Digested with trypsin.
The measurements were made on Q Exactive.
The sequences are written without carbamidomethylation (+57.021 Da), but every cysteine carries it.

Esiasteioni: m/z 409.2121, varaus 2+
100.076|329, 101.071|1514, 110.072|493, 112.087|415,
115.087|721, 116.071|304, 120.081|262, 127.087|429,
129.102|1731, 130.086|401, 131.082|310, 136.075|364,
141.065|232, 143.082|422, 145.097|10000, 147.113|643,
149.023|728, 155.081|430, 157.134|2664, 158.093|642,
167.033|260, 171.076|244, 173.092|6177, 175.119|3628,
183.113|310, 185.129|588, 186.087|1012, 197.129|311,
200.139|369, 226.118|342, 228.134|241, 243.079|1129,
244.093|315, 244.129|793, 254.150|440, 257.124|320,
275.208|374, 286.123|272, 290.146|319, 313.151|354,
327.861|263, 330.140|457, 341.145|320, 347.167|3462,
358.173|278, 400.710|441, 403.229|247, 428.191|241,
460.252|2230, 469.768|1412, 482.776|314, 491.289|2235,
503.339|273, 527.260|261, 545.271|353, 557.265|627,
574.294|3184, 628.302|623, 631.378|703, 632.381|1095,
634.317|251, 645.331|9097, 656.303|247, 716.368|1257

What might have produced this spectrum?
TAANIGDR
Match confidence: 99%
Competing matches: none

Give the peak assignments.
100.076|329 none, 101.071|1514 none, 110.072|493 none, 112.087|415 Imm-R-17,
115.087|721 int. AA-28, 116.071|304 none, 120.081|262 none, 127.087|429 none,
129.102|1731 none, 130.086|401 none, 131.082|310 none, 136.075|364 none,
141.065|232 none, 143.082|422 int. AA, 145.097|10000 a2, 147.113|643 none,
149.023|728 none, 155.081|430 b2-18, 157.134|2664 none, 158.093|642 y1-17,
167.033|260 none, 171.076|244 none, 173.092|6177 b2, 175.119|3628 y1,
183.113|310 none, 185.129|588 none, 186.087|1012 int. AN, 197.129|311 none,
200.139|369 int. NI-28, 226.118|342 b3-18, 228.134|241 int. NI, 243.079|1129 none,
244.093|315 none, 244.129|793 b3, 254.150|440 none, 257.124|320 int. AAN,
275.208|374 none, 286.123|272 none, 290.146|319 y2, 313.151|354 none,
327.861|263 none, 330.140|457 y3-17, 341.145|320 b4-17, 347.167|3462 y3,
358.173|278 b4, 400.710|441 none, 403.229|247 none, 428.191|241 none,
460.252|2230 y4, 469.768|1412 none, 482.776|314 none, 491.289|2235 none,
503.339|273 none, 527.260|261 none, 545.271|353 none, 557.265|627 y5-17,
574.294|3184 y5, 628.302|623 y6-17, 631.378|703 none, 632.381|1095 none,
634.317|251 none, 645.331|9097 y6, 656.303|247 none, 716.368|1257 y7

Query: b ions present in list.
b2, b3 and b4.

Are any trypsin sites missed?
It has none.